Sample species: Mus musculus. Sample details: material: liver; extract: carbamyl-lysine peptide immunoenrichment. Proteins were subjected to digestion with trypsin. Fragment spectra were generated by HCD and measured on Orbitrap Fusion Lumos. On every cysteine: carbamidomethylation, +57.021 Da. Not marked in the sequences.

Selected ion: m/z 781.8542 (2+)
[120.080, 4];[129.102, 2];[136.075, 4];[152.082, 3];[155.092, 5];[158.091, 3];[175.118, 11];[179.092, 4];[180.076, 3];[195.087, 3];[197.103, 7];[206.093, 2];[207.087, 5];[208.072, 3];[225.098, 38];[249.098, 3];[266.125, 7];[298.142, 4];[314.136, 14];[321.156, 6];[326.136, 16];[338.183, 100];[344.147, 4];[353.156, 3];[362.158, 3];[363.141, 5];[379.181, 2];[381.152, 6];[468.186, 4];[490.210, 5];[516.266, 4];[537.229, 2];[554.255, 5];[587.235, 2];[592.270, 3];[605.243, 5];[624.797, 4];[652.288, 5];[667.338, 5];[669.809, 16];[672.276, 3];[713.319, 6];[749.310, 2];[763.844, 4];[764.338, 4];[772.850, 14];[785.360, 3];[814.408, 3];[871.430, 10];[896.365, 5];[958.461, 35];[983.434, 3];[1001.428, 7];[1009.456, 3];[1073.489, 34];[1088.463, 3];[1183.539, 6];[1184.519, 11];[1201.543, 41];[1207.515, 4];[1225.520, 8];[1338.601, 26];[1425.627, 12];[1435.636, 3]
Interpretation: HSHQDSGFITDYR (99%)
Chemical formula: C67H95N21O23
Monoisotopic mass: 1561.6910 Da
Matched intensity: 80%
Bonds covered: 11 of 12
Protein match: Aromatic-L-amino-acid decarboxylase (Ddc, O88533)
Residues: 335-347
Precursor neutral mass: 1561.694 Da
Stretches of unproven order: T10-D11
What each peak is:
mz,ion
175.118,y1 +R
338.183,y2 +Y
554.255,y4 +TD
667.338,y5 +I
814.408,y6 +F
871.430,y7 +G
958.461,y8 +S
1073.489,y9 +D
1201.543,y10 +Q
1338.601,y11 +H
669.809,y11++
1425.627,y12 +S
713.319,y12++
225.098,b2 +HS
362.158,b3 +H
490.210,b4 +Q
605.243,b5 +D
896.365,b8 +SGF
1009.456,b9 +I
1225.520,b11 +TD
158.091,y1-NH3
321.156,y2-NH3
537.229,y4-NH3
1183.539,y10-H2O
1184.519,y10-NH3
592.270,y10-H2O++
207.087,b2-H2O
344.147,b3-H2O
587.235,b5-H2O
1207.515,b11-H2O
197.103,a2
772.850,precursor-H2O++
266.125,int. HQ
353.156,int. SHQ
381.152,int. HQD
468.186,int. SHQD
120.080,imm. F
136.075,imm. Y